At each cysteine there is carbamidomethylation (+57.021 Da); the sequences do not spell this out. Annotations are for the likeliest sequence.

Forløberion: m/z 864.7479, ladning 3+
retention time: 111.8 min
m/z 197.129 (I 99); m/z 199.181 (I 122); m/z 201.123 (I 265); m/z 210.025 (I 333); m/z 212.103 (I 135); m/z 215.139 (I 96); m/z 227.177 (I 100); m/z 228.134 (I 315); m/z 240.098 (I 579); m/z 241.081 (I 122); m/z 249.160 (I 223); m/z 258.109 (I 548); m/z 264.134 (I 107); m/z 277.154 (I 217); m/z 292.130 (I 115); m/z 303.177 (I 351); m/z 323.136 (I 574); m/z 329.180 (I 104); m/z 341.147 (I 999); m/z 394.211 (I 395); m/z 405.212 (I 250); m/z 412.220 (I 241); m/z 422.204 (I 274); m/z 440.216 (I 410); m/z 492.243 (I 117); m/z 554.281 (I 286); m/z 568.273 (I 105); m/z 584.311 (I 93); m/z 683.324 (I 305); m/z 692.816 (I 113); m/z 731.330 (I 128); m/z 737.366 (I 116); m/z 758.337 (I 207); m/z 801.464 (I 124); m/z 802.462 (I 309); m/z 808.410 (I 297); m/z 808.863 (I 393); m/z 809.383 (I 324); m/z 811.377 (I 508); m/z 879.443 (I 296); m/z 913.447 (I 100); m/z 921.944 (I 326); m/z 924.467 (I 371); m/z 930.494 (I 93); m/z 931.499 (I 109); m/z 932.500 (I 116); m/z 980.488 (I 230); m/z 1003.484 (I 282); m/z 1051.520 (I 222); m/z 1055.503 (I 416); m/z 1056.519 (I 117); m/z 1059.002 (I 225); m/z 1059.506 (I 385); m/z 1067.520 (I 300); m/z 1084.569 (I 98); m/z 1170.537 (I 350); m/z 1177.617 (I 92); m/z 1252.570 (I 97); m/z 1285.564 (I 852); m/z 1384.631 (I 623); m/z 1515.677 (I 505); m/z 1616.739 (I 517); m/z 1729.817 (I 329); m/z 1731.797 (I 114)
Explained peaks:
m/z 303.177: y2 +QR
m/z 554.281: y4 +NH
m/z 683.324: y5 +E
m/z 811.377: y6 +Q
m/z 924.467: y7 +L
m/z 1055.503: y8 +M
m/z 1170.537: y9 +D
m/z 1285.564: y10 +D
m/z 1384.631: y11 +V
m/z 692.816: y11 2+
m/z 1515.677: y12 +M
m/z 758.337: y12 2+
m/z 1616.739: y13 +T
m/z 808.863: y13 2+
m/z 1729.817: y14 +L
m/z 921.944: y15 2+ +I
m/z 1003.484: y16 2+ +Y
m/z 1067.520: y17 2+ +Q
m/z 258.109: b2 +EQ
m/z 913.447: y15-NH3 2+
m/z 1059.002: y17-NH3 2+
m/z 240.098: b2-H2O
m/z 241.081: b2-NH3
m/z 341.147: b3-H2O
m/z 440.216: b4-H2O
m/z 568.273: b5-H2O
m/z 731.330: b6-H2O
m/z 197.129: LT-H2O internal
m/z 199.181: IL-CO internal
m/z 201.123: TV internal
m/z 215.139: LT internal
m/z 227.177: IL internal
m/z 228.134: VQ internal
m/z 249.160: YI-CO internal
m/z 264.134: QY-CO internal
m/z 277.154: YI internal
m/z 292.130: QY internal
m/z 329.180: QTV internal
m/z 405.212: QYI internal
m/z 492.243: TVQY internal
m/z 1059.506: y17-NH3 2+ isotope
Top hit: EQTVQYILTMVDDMLQENHQR with an M+1 precursor, 0.90
Molecular formula: C109H175N31O38S2
Share of listed intensity explained: 73%
Cleavages seen: 16 of 20
Protein: V-type proton ATPase subunit H (ATP6V1H, Q9UI12)
Protein's organism: Homo sapiens
Measured neutral mass: 2591.222 Da (M+1 peak)
Order not fixed by the main ion series: E1-Q2, T3-V4, N18-H19, Q20-R21

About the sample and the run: The specimen is from Homo sapiens. Recorded for this sample: material: lung tissue; clinical group: lung adenocarcinoma tumor; method: nanoLC-MS/MS, Q Exactive Plus, data-dependent, label-free. Peptides were generated by digestion with trypsin. Fragmentation was done with HCD.